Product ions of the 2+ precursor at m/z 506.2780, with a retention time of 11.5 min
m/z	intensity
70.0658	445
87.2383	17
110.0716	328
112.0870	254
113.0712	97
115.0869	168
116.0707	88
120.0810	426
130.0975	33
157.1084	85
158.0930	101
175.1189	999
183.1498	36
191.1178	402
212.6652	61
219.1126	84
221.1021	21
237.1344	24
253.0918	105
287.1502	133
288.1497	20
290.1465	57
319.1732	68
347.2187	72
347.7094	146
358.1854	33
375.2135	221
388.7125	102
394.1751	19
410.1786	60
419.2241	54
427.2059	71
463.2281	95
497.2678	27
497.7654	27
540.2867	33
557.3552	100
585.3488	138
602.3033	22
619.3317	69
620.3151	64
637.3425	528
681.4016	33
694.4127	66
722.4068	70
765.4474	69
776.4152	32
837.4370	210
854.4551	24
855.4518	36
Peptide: AFRPLHDR (99%)
Mods: none; Monoisotopic mass: 1010.5410 Da; Mass error: +0.4 ppm; Bonds covered: 6 of 7; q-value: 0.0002; Protein match: Co-chaperonin GroES (groES, N0BFQ5); Neutral mass: 1010.541 Da; Order not shown by the fragments: A1-F2
Matched peaks: 175.12 -> y1, 290.15 -> y2, 427.21 -> y3, 540.29 -> y4, 637.34 -> y5, 319.17 -> y5++, 219.11 -> b2, 375.21 -> b3, 585.35 -> b5, 722.41 -> b6, 837.44 -> b7, 419.22 -> b7++, 157.11 -> y1-H2O, 158.09 -> y1-NH3, 410.18 -> y3-NH3, 619.33 -> y5-H2O, 620.32 -> y5-NH3, 776.42 -> y6-NH3, 388.71 -> y6-NH3++, 358.19 -> b3-NH3, 191.12 -> a2, 347.22 -> a3, 557.36 -> a5, 694.41 -> a6, 497.27 -> p-H2O++, 497.77 -> p-NH3++, 253.09 -> internal HD, 463.23 -> internal PLHD, 70.07 -> imm(P), 110.07 -> imm(H), 112.09 -> imm(R-NH3), 120.08 -> imm(F)

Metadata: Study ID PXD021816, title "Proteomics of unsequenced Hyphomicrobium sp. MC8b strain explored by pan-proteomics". The sample derives from Hyphomicrobium sp. MC8b. Recorded for this sample: strain: MC8b; material: cells; medium: mineral minimal medium; time: exponential phase; genome: PRJEB40967. Proteins were cut into peptides with trypsin. MS used: Q Exactive HF.